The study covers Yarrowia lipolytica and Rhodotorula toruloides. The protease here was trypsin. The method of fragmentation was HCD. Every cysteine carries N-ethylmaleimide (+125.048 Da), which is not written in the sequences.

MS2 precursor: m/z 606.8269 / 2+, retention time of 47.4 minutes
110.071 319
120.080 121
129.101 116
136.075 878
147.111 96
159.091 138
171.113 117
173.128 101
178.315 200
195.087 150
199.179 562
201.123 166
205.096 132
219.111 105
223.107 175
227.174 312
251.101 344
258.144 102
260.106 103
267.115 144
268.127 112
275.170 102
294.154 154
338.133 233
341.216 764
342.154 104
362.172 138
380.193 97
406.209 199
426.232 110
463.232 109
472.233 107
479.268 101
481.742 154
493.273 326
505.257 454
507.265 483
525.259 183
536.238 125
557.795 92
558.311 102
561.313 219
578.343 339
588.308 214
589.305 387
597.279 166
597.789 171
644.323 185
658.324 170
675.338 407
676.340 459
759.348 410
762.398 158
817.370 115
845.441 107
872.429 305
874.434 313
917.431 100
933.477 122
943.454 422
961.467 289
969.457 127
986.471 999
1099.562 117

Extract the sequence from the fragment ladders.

The precursor appears at m/z 606.8269 with charge 2+; its neutral mass is 1211.639 Da.

y series, C-terminal end first, starting from the mass of water plus a proton (19.018):
y1 147.111: +128.093 = K
y? 644.323: +497.212 = an open gap
y? 759.348: +115.025 = D
y? 986.471: +227.123 = a gap (could be A + R, or L/I + N, or Q + V, in either order)
y? 1099.562: +113.091 = L/I
From the end of the y ladder to the whole peptide (MH+): 113.08 = L/I

Start at 1.007 (a proton) and follow the b series from the N-terminus:
b2 227.174: +226.167 = a mass that would fit L/I + L/I
b3 341.216: +114.042 = N
b? 872.429: +531.213 = an open gap
Step from the last b ion to MH+ less water: 322.21 = an open gap

Between the cleavages of b 341.216 and y 759.348, by the precursor mass: 113.09 = L/I
Between the cleavages of b 872.429 and y 644.323, by the precursor mass: 303.10 = an open gap
Between the cleavages of b 872.429 and y 147.111, by the precursor mass: 194.11 = a mass that would fit P + P

Together the steps give LLNLD<gap 303.10><gap 194.11>K, with each open stretch written as its mass. Each L may be isoleucine.

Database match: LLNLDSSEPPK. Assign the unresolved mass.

SSE weighs 303.107, for the gap of 303.10.
PP weighs 194.106, for the gap of 194.11.
Peptide mass: 1211.640 Da (calculated).

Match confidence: 0.99
Matched peaks: 129.101 = y1-H2O+; 147.111 = y1+; 199.179 = a2+; 227.174 = b2+; 341.216 = b3+; 644.323 = y6+; 759.348 = y7+; 872.429 = b8+; 969.457 = y9-NH3+; 986.471 = y9+; 1099.562 = y10+